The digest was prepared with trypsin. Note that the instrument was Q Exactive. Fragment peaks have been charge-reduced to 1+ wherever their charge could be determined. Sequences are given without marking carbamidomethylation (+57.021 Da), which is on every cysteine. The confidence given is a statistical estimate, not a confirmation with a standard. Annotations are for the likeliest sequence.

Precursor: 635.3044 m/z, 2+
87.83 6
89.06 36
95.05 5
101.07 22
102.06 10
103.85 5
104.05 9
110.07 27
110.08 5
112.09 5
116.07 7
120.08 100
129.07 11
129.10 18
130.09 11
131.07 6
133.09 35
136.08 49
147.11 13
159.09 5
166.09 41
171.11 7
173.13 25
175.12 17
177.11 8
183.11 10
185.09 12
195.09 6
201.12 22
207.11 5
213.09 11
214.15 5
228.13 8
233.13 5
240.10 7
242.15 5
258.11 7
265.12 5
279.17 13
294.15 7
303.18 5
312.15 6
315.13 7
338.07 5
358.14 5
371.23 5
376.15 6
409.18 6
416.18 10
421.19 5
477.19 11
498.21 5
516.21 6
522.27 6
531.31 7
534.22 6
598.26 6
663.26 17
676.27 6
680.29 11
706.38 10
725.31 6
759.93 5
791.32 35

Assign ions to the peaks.
y1 +F 166.09
y2 +L 279.17
b2 +DP 213.09
b3 +Y 376.15
b4 +T 477.19
b5 +G 534.22
b6 +E 663.26
b7 +Q 791.32
b3-H2O 358.14
b5-H2O 516.21
a2 185.09
int GEQ 315.13
int TGEQ 416.18
immonium Q 101.07
immonium E 102.06
immonium F 120.08
immonium Y 136.08

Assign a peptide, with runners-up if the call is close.
- DPYTGEQISLF | 0.99